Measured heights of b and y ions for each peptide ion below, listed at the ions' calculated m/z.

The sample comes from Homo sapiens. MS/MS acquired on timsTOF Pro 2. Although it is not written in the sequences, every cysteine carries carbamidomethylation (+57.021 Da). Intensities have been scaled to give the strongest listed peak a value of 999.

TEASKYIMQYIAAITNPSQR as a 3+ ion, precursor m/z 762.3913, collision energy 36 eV
390.21=206 <y3>
487.26=999 <y4>
526.76=183 <b9^2>
601.31=84 <y5>
608.29=290 <b10^2>
664.83=76 <b11^2>
702.35=397 <y6>
735.87=328 <b13^2>
1052.51=435 <b9>
1470.73=137 <b13>

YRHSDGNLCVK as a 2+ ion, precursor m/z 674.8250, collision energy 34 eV
406.21=899 <y3>
659.29=533 <b5>
690.36=999 <y6>
830.35=183 <b7>
1103.47=166 <b9>
1202.54=766 <b10>

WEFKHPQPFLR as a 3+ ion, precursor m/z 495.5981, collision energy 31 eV
266.67=86 <y4^2>
288.20=124 <y2>
316.13=55 <b2>
379.22=121 <y6^2>
413.21=91 <b6^2>
435.27=132 <y3>
447.75=280 <y7^2>
463.20=98 <b3>
477.24=60 <b7^2>
532.32=999 <y4>
585.33=59 <y9^2>
591.29=14 <b4>
649.85=70 <y10^2>
655.84=75 <b10^2>
660.38=142 <y5>
728.35=62 <b5>
757.44=899 <y6>
825.40=68 <b6>
894.49=144 <y7>
953.46=20 <b7>
1022.59=53 <y8>

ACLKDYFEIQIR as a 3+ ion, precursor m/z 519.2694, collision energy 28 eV
232.08=272 <b2>
288.20=659 <y2>
345.16=250 <b3>
376.18=454 <b6^2>
416.26=999 <y3>
529.35=897 <y4>
588.28=250 <b5>
606.32=284 <y9^2>
658.39=568 <y5>
691.34=238 <b11^2>
742.88=601 <y11^2>
751.34=250 <b6>
805.46=704 <y6>
898.41=375 <b7>
1083.55=148 <y8>

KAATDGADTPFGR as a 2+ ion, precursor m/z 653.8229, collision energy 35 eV
372.22=757 <b4>
379.21=737 <y3>
476.26=999 <y4>
487.25=494 <b5>
544.27=111 <b6>
577.31=686 <y5>
615.31=504 <b7>
692.34=656 <y6>
730.34=212 <b8>
763.37=343 <y7>
820.39=242 <y8>
831.38=545 <b9>
935.42=121 <y9>
1036.47=656 <y10>
1107.51=101 <y11>
1178.54=101 <y12>

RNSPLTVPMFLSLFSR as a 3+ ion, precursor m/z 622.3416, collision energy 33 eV
358.18=366 <b3>
409.22=366 <y3>
549.29=352 <y9^2>
568.32=633 <b5>
609.34=380 <y5>
669.37=999 <b6>
672.36=957 <b12^2>
722.42=506 <y6>
768.44=535 <b7>
869.49=506 <y7>
1000.53=732 <y8>
1097.58=394 <y9>

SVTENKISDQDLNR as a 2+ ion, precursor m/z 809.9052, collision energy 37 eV
402.25=951 <y3>
417.20=144 <b4>
517.27=999 <y4>
531.24=265 <b5>
645.33=144 <y5>
659.34=349 <b6>
760.36=566 <y6>
772.42=614 <b7>
847.39=518 <y7>
859.45=313 <b8>
960.47=241 <y8>
974.48=541 <b9>
1088.57=265 <y9>
1202.61=132 <y10>
1217.56=325 <b11>
1331.66=795 <y11>

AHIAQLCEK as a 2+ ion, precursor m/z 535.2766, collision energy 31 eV
209.10=161 <b2>
276.16=287 <y2>
322.19=413 <b3>
393.22=550 <b4>
436.19=999 <y3>
521.28=473 <b5>
549.27=819 <y4>
634.37=233 <b6>
677.33=66 <y5>
748.37=969 <y6>
861.45=748 <y7>

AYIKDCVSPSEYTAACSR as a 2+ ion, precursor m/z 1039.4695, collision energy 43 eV
262.15=999 <y2>
476.29=224 <b4>
564.26=265 <y5>
591.31=550 <b5>
665.30=224 <y6>
751.34=550 <b6>
850.41=673 <b7>
937.44=795 <b8>
1141.49=673 <y10>
1228.53=224 <y11>
1327.59=204 <y12>
1487.63=204 <y13>
1602.65=999 <y14>

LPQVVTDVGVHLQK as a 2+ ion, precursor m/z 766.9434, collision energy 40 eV
339.20=280 <b3>
388.26=400 <y3>
438.27=333 <b4>
525.31=386 <y4>
537.34=466 <b5>
624.38=333 <y5>
681.40=373 <y6>
780.47=160 <y7>
852.48=160 <b8>
895.50=146 <y8>
996.55=360 <y9>
1095.62=360 <y10>
1322.74=999 <y12>

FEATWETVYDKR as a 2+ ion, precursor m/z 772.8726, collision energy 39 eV
277.12=626 <b2>
303.21=999 <y2>
348.16=775 <b3>
418.24=686 <y3>
449.20=820 <b4>
581.30=597 <y4>
635.28=477 <b5>
680.37=641 <y5>
781.42=671 <y6>
910.46=492 <y7>
1096.54=418 <y8>
1197.59=418 <y9>
1242.53=313 <b10>
1268.63=671 <y10>

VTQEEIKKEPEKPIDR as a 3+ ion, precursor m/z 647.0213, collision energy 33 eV
403.23=463 <y3>
427.74=999 <y7^2>
500.28=473 <y4>
556.31=105 <y9^2>
620.36=284 <y10^2>
741.42=473 <y12^2>
854.47=515 <y7>
920.49=473 <y15^2>
983.52=105 <y8>
1085.58=273 <b9>

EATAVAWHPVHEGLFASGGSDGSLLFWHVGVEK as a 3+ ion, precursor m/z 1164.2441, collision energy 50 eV
375.22=955 <y3>
531.31=999 <y5>
668.37=661 <y6>
729.36=162 <b7>
749.88=176 <b14^2>
854.45=162 <y7>
866.42=367 <b8>
887.94=691 <y17^2>
1002.98=691 <b20^2>
1189.06=382 <b24^2>
1313.16=984 <y25^2>
1371.74=632 <y12>
1381.69=661 <y26^2>
1412.18=162 <b27^2>
1480.71=367 <b28^2>
1530.24=323 <b29^2>
1595.30=382 <y30^2>

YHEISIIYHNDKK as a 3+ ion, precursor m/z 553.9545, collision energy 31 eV
272.13=287 <b4^2>
275.21=612 <y2>
301.13=400 <b2>
390.23=425 <y3>
430.17=125 <b3>
504.28=337 <y4>
515.79=687 <y8^2>
559.30=762 <y9^2>
630.29=924 <b5>
641.34=861 <y5>
693.33=999 <b11^2>
743.37=624 <b6>
804.40=287 <y6>
856.46=137 <b7>
1019.52=150 <b8>
1117.60=487 <y9>